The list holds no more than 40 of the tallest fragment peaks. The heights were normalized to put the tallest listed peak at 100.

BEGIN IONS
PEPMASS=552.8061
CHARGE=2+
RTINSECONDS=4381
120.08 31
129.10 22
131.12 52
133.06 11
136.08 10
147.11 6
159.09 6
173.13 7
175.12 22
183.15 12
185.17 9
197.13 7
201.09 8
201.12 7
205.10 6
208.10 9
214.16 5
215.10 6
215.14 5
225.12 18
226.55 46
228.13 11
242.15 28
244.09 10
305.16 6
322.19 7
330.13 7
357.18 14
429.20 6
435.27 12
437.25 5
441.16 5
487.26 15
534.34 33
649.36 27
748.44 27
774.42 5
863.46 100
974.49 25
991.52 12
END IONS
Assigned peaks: {"y1": 175.12, "y2": 322.19, "y3": 435.27, "y4": 534.34, "y5": 649.36, "y6": 748.44, "y7": 863.46, "y8": 991.52, "b2": 242.15, "b3": 357.18, "y2-NH3": 305.16, "y8-NH3": 974.49, "y8-H2O²⁺": 487.26, "b2-NH3": 225.12, "a2": 214.16, "int DV": 215.10, "int QD": 244.09, "int DVD": 330.13, "int DVDV": 429.20, "imm F": 120.08}
Sequence: LQDVDVLFR
Est. probability: 99%
Chemical formula: C50H81N13O15
Matched intensity: 62%
Protein match: FAD binding protein (Ferpe_1015, H9UC81)
Residues: 97-105
Protein's organism: Fervidobacterium pennivorans
Measured neutral mass: 1103.598 Da
Order not shown by the fragments: none

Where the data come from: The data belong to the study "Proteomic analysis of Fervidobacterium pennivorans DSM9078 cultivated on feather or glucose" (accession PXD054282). The sample was obtained from Fervidobacterium pennivorans DSM 9078. Sample conditions: strain: DSM 9078; genome: CP003260. Protein digestion was performed with trypsin. For these measurements the instrument was Orbitrap Exploris 480.